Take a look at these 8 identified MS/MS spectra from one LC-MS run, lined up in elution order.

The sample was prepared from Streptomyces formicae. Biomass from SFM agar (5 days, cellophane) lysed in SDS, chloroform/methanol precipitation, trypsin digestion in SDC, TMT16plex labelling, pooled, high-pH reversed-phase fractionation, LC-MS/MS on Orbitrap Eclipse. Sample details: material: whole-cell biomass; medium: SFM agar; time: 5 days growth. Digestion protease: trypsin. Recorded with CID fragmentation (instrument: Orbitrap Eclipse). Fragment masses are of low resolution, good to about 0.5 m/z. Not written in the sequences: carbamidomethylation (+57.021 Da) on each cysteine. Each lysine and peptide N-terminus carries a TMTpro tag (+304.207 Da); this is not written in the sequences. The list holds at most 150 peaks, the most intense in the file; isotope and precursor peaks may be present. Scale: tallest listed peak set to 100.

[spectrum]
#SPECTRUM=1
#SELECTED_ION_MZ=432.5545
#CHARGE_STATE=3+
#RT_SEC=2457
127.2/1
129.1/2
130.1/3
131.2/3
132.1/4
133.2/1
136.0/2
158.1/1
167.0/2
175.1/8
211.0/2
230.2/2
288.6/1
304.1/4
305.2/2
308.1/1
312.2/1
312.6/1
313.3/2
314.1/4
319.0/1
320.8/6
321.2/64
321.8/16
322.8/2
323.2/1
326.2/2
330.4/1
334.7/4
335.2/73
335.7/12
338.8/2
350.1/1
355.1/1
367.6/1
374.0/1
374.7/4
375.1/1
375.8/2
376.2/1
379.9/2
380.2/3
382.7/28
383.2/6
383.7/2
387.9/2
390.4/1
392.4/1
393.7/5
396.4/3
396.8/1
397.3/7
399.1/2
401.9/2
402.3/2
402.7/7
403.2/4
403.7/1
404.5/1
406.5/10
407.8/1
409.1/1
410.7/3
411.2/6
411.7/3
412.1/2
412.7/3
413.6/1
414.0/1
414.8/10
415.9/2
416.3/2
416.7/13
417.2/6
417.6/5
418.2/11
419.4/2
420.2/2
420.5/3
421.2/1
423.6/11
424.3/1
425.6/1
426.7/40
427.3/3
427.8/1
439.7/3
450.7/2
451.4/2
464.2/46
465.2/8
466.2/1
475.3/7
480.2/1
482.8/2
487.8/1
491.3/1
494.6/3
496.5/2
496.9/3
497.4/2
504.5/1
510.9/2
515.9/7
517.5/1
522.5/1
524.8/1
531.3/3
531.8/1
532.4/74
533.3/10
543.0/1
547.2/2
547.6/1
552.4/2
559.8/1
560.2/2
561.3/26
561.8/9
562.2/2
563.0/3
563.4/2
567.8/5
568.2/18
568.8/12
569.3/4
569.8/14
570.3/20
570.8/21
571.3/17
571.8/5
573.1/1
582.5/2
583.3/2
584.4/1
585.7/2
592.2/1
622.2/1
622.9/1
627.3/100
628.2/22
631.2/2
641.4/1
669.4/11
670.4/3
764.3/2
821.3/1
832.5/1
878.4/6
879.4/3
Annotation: 136.0 (imm. Y), 175.1 (y1), 304.1 (y2), 314.1 (y4++), 335.2 (b4++), 382.7 (y5++), 411.2 (y6++), 416.7 (b5++), 418.2 (b1), 419.4 (b1 13C), 426.7 (prec-H2O+++), 439.7 (y7++), 464.2 (y3), 465.2 (y3 13C), 475.3 (b2), 496.9 (b6++), 532.4 (b3), 533.3 (b3 13C), 561.3 (b7++), 627.3 (y4), 628.2 (y4 13C), 669.4 (b4), 670.4 (b4 13C), 764.3 (y5), 878.4 (y7), 879.4 (y7 13C)
Candidates, best first:
  LGGHYCER (secure)
Formula: C49[13C]7H87N15[15N]2O16S | Precursor error: +0.3 ppm | Share of listed intensity explained: 52% | Source protein: Tetratricopeptide repeat protein (KY5_5618c, A0A291QGJ7)

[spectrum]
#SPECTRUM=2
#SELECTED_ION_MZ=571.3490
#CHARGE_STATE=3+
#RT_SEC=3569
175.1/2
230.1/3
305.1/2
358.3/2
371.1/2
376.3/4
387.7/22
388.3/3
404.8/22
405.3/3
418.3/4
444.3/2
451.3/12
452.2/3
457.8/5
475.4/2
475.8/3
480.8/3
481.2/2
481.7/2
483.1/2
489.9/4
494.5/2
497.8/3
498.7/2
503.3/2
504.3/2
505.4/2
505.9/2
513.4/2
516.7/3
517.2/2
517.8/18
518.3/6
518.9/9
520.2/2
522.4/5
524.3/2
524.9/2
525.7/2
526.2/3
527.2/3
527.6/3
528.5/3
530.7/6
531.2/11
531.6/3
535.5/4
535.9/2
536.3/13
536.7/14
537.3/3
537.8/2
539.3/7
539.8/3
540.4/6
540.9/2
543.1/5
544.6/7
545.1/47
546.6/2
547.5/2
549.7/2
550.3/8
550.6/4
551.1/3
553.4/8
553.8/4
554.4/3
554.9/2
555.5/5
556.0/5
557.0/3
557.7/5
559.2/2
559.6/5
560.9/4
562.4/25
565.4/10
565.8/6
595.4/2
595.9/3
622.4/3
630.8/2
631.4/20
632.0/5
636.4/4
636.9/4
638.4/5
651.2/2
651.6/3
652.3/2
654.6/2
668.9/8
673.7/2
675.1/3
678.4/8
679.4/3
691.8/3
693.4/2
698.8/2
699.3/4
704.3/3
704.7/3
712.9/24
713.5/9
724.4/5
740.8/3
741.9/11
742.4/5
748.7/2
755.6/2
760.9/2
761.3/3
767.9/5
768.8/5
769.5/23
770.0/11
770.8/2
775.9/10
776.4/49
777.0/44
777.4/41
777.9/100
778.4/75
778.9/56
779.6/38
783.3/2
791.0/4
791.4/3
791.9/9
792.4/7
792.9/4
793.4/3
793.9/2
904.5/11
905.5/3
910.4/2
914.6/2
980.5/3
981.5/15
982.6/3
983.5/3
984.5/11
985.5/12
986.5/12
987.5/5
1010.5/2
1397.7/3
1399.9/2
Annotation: 175.1 (y1), 376.3 (b1), 451.3 (y3), 452.2 (y3 13C), 517.8 (b4++), 631.4 (b6++), 678.4 (y5), 679.4 (y5 13C), 712.9 (b7++), 769.5 (b8++), 904.5 (y7), 905.5 (y7 13C)
Candidates, best first:
  AKPEINYIR (probable)
Formula: C66[13C]14H132N16[15N]4O20 | Precursor error: -1.5 ppm | Share of listed intensity explained: 11% | Source protein: N-acyl-L-amino acid amidohydrolase (KY5_5016, A0A291QEX7)

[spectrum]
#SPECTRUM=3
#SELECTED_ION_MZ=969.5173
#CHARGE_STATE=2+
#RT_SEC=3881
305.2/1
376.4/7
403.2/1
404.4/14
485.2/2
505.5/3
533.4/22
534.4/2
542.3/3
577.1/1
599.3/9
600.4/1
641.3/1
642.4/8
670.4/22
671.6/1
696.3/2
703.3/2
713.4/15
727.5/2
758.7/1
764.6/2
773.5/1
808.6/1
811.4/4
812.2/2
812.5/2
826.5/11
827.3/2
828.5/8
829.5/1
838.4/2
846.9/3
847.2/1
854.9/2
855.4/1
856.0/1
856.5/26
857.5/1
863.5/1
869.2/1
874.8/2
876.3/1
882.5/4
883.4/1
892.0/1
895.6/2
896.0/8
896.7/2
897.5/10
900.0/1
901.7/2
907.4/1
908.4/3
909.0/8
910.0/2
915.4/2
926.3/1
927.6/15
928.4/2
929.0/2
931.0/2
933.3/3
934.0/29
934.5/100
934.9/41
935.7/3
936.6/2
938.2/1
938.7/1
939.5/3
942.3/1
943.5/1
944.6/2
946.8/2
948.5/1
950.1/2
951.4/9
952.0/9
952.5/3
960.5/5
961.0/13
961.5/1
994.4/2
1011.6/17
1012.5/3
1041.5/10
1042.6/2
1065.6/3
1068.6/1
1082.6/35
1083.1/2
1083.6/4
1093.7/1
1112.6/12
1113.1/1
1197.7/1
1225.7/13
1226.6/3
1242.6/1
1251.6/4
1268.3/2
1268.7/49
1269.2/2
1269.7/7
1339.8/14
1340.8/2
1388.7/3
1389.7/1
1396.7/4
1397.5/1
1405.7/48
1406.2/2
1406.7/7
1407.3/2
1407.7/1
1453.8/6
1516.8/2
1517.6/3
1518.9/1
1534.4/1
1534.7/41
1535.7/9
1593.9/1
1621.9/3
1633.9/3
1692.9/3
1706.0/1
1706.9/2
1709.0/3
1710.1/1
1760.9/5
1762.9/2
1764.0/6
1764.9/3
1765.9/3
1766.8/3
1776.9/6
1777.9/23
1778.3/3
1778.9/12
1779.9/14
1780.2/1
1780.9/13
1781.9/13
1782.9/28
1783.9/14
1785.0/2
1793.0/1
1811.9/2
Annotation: 376.4 (a1), 404.4 (b1), 485.2 (y5), 505.5 (a2), 533.4 (b2), 534.4 (b2 13C), 542.3 (y6), 599.3 (y7), 600.4 (y7 13C), 642.4 (a3), 670.4 (b3), 671.6 (b3 13C), 696.3 (y8-NH3), 713.4 (y8), 826.5 (y9), 827.3 (y9 13C), 828.5 (a4), 856.5 (b4), 857.5 (b4 13C), 897.5 (y10), 927.6 (b5), 928.4 (b5 13C), 1011.6 (y11), 1012.5 (y11 13C), 1041.5 (b6), 1042.6 (b6 13C), 1065.6 (y12-NH3), 1082.6 (y12), 1112.6 (b7), 1225.7 (b8), 1226.6 (b8 13C), 1251.6 (y13-NH3), 1268.7 (y13), 1339.8 (b9), 1340.8 (b9 13C), 1388.7 (y14-NH3), 1389.7 (y14-NH3 13C), 1396.7 (b10), 1405.7 (y14), 1453.8 (b11), 1516.8 (y15-H2O), 1534.7 (y15), 1535.7 (y15 13C), 1621.9 (b13), 1692.9 (b14), 1764.0 (b15), 1764.9 (b15 13C)
Candidates, best first:
  VEHWANALNGGPAAAR (secure)
Formula: C79[13C]7H133N25[15N]2O24 | Precursor error: +0.4 ppm | Share of listed intensity explained: 48%

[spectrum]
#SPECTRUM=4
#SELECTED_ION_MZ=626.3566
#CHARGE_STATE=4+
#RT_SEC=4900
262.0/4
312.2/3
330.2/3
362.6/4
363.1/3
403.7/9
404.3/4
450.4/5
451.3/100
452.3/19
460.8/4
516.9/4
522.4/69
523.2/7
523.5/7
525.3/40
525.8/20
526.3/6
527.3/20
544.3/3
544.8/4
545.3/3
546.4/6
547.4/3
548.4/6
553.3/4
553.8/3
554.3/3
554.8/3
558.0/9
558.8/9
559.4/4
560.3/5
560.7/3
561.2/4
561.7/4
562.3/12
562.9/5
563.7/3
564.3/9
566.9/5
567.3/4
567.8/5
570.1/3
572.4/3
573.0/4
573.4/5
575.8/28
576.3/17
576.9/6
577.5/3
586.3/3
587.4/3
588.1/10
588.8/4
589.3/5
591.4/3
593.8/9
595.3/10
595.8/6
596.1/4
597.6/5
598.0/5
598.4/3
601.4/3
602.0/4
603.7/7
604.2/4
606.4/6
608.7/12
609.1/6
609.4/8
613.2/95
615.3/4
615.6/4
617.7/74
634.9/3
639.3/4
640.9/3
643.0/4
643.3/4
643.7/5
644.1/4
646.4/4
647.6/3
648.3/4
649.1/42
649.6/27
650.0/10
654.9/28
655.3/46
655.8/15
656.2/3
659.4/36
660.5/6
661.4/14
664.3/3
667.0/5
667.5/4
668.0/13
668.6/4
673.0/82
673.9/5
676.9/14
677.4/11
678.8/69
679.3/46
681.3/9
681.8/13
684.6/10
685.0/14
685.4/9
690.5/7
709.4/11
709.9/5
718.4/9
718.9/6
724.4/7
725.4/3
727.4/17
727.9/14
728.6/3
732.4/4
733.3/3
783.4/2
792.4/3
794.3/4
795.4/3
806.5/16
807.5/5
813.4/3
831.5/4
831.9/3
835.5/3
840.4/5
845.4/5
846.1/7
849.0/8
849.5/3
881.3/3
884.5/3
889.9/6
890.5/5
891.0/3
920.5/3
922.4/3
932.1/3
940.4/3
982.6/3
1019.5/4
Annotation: 451.3 (y1), 452.3 (y1 13C), 522.4 (y2), 523.2 (y2 13C), 525.3 (b7++), 546.4 (b3), 595.3 (b9-H2O++), 655.3 (b10++), 659.4 (b4), 660.5 (b4 13C), 676.9 (y11++), 727.4 (y12++), 806.5 (b5), 807.5 (b5 13C), 920.5 (b6)
Candidates, best first:
  AVALFNETGTAQSIATTAK (secure)
Formula: C98[13C]14H186N24[15N]4O35 | Precursor error: -0.5 ppm | Share of listed intensity explained: 25% | Source protein: Alpha-galactosidase (KY5_0888, A0A291Q335)

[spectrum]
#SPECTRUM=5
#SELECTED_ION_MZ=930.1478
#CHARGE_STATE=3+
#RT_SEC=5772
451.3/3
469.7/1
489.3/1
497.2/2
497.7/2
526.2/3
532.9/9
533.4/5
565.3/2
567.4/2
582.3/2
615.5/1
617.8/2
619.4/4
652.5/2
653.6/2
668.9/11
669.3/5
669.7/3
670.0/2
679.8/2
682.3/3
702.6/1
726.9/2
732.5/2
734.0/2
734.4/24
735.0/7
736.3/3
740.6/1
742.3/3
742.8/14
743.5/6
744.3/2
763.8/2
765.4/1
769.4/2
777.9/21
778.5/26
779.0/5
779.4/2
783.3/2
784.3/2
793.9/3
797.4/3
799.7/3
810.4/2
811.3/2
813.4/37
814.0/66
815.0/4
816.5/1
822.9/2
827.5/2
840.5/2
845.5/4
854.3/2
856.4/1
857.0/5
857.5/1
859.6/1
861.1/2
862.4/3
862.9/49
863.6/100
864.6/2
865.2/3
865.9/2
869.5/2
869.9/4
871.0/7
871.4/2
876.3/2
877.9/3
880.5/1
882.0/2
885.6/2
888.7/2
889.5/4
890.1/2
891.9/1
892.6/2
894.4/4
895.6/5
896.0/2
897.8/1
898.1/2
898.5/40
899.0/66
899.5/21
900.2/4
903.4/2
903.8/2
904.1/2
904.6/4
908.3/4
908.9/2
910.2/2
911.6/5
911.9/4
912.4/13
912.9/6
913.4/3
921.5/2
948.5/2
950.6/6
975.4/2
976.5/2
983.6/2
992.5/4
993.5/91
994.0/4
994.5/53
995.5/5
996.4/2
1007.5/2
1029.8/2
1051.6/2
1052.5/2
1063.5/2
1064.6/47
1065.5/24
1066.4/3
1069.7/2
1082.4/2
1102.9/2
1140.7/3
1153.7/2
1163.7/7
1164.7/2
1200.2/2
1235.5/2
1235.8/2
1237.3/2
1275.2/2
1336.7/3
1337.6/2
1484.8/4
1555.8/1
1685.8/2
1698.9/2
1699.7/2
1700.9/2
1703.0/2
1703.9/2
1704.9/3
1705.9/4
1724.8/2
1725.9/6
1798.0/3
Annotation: 451.3 (y1), 532.9 (y7++), 565.3 (y2), 652.5 (y3), 668.9 (b9++), 682.3 (b3), 742.8 (b10++), 777.9 (b11++), 813.4 (b12++), 862.9 (b13++), 899.0 (b14++), 976.5 (y6-NH3), 993.5 (y6), 1051.6 (b6), 1064.6 (y7), 1065.5 (y7 13C), 1163.7 (y8), 1164.7 (y8 13C), 1336.7 (b9), 1337.6 (b9 13C), 1724.8 (b13)
Candidates, best first:
  DDFQQIGEVFAAVAPDESNK (probable)
Formula: C111[13C]14H192N26[15N]4O41 | Precursor error: +0.1 ppm | Share of listed intensity explained: 38% | Source protein: Calcium binding protein (KY5_7596, A0A291QMA9)

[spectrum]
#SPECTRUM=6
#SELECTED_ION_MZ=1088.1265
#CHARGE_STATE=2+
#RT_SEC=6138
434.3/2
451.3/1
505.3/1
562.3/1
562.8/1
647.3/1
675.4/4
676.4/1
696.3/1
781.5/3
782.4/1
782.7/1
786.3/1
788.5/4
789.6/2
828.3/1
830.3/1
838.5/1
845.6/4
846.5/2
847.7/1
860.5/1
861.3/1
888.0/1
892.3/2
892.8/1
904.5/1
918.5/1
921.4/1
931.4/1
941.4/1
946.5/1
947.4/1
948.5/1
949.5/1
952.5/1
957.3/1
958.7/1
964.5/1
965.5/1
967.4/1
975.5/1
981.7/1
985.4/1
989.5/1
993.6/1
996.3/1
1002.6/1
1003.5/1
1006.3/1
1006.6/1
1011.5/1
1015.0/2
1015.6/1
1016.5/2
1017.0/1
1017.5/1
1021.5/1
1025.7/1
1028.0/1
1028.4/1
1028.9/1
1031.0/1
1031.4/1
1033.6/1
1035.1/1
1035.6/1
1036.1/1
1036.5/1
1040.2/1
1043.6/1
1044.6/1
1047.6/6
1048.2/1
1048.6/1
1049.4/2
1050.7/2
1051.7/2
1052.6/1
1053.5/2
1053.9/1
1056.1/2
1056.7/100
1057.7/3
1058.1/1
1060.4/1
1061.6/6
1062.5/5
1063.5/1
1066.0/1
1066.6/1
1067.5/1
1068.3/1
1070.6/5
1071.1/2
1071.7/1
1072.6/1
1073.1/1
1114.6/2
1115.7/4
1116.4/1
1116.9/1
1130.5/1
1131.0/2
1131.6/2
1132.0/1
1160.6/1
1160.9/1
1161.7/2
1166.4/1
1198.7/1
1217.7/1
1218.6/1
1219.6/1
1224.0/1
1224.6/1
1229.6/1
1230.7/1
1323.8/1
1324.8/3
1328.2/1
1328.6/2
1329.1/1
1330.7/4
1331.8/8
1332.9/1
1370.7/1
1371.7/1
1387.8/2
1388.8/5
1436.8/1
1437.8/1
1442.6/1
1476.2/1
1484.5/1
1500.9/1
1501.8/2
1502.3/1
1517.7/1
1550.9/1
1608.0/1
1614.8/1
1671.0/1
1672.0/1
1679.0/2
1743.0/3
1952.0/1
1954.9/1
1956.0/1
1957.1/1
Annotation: 434.3 (b1), 675.4 (b4), 676.4 (b4 13C), 788.5 (b5), 789.6 (b5 13C), 1061.6 (b8), 1062.5 (b8 13C)
Candidates, best first:
  EAGLLGTDVGLPM(ox)LLLSR (probable)
Formula: C90[13C]7H168N22[15N]2O29S | Precursor error: +3.6 ppm | Share of listed intensity explained: 8% | Source protein: HTH-type transcriptional repressor DasR (KY5_5358c, A0A291QFT6)

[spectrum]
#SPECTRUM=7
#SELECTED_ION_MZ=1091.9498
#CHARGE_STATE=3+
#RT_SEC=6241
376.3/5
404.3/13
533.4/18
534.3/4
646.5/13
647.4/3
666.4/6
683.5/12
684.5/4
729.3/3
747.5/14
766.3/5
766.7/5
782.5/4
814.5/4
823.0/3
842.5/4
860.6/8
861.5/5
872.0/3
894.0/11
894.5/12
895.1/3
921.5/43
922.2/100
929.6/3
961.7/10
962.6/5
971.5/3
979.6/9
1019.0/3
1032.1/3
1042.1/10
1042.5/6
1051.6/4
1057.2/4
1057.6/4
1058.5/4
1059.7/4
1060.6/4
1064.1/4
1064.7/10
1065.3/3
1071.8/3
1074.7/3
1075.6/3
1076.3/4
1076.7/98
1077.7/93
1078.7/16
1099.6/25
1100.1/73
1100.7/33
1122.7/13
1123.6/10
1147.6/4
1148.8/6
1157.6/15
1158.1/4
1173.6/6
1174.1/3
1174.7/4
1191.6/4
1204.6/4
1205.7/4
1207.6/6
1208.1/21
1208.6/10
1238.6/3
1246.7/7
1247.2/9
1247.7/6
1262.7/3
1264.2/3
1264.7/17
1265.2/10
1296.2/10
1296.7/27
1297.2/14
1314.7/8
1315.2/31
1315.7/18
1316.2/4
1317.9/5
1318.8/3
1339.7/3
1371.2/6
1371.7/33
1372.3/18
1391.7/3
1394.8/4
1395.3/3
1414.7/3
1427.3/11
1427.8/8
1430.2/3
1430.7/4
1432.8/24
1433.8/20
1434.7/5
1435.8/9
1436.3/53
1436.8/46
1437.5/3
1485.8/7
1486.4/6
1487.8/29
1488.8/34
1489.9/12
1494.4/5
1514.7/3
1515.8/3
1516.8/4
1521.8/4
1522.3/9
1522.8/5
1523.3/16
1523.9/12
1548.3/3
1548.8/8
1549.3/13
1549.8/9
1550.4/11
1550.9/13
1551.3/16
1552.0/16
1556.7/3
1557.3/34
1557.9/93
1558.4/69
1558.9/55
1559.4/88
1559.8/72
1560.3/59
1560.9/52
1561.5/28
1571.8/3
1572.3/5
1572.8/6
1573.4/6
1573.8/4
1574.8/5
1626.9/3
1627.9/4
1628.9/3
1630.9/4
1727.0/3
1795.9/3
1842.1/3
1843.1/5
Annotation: 404.3 (b1), 533.4 (b2), 534.3 (b2 13C), 646.5 (b3), 647.4 (b3 13C), 683.5 (y6), 684.5 (y6 13C), 747.5 (b4), 782.5 (y7), 842.5 (b5-H2O), 860.6 (b5), 861.5 (b5 13C), 872.0 (y16++), 894.5 (b14++), 921.5 (y17++), 929.6 (y8), 961.7 (b6), 962.6 (b6 13C), 1042.1 (b18++), 1064.1 (y20++), 1076.7 (y9 or b7), 1099.6 (y21++ or b19++), 1147.6 (b8), 1191.6 (y10), 1204.6 (b9), 1208.1 (y23++), 1246.7 (b21++), 1262.7 (y11), 1264.7 (y24++), 1296.2 (b22++), 1315.2 (y25++), 1315.7 (y12-H2O), 1317.9 (b10), 1318.8 (b10 13C), 1371.7 (y26++), 1432.8 (b11), 1433.8 (b11 13C), 1436.3 (y27++), 1487.8 (y14), 1488.8 (y14 13C), 1630.9 (b13), 1842.1 (y17)
Candidates, best first:
  VELTLTDAGLDVVRPGAADFFVPVAQLR (probable)
Formula: C143[13C]7H242N36[15N]2O43 | Precursor error: +5.6 ppm | Share of listed intensity explained: 30% | Source protein: Integral membrane protein related to pyrimidine synthesis (KY5_1268c, A0A291Q462)

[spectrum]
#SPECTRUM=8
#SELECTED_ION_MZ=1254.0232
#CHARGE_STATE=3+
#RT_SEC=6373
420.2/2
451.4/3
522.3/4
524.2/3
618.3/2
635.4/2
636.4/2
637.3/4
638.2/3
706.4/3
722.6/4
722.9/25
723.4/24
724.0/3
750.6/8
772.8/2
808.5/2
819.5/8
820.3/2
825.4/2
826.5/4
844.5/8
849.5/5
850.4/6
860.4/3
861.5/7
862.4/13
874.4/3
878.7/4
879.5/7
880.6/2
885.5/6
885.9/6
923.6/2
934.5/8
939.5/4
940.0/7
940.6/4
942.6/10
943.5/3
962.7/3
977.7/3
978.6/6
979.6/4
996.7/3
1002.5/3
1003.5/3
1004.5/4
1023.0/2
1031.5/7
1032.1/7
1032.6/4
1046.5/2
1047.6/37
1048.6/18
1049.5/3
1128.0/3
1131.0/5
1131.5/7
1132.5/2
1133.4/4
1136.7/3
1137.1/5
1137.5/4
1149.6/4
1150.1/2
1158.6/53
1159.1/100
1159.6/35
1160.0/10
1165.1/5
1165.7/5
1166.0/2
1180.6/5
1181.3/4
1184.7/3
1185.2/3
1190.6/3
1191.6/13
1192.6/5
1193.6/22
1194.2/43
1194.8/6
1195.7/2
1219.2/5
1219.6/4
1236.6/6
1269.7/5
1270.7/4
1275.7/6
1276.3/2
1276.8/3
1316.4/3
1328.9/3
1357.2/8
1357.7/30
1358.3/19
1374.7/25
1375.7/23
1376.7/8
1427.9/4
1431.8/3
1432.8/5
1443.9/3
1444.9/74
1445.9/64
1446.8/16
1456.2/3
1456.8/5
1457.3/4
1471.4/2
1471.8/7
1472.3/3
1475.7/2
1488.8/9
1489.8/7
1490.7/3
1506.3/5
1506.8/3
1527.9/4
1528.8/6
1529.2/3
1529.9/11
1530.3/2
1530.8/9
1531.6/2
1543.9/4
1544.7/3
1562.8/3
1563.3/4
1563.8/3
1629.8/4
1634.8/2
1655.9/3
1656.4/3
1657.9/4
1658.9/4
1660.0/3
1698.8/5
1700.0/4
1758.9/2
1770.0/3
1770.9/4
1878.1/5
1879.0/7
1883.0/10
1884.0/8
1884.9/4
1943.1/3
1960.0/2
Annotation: 420.2 (b1), 451.4 (y1), 522.3 (y2), 618.3 (b3-NH3), 635.4 (b3), 637.3 (y3), 706.4 (b4), 722.9 (y11++), 750.6 (y4), 819.5 (b5), 820.3 (b5 13C), 849.5 (y5), 934.5 (b6), 939.5 (y15++), 962.7 (y6), 1047.6 (b7), 1048.6 (b7 13C), 1136.7 (y19++), 1159.1 (b20++), 1191.6 (y8), 1192.6 (y8 13C), 1193.6 (y21++), 1275.7 (b9), 1357.2 (y24++), 1374.7 (b10), 1375.7 (b10 13C), 1431.8 (b11), 1444.9 (y11), 1445.9 (y11 13C), 1471.4 (y26++), 1488.8 (b12), 1489.8 (b12 13C), 1527.9 (y27++), 1543.9 (y12), 1544.7 (y12 13C), 1657.9 (y13), 1658.9 (y13 13C), 1770.0 (b15), 1878.1 (y15), 1879.0 (y15 13C), 1883.0 (b16), 1884.0 (b16 13C)
Candidates, best first:
  DSQAIDLPMVGGPIAIGYNVPGVDNLVLDAK (secure)
Formula: C156[13C]14H277N37[15N]4O51S | Precursor error: +1.7 ppm | Share of listed intensity explained: 46% | Source protein: Phosphate-binding protein (KY5_3809, A0A291QBG6)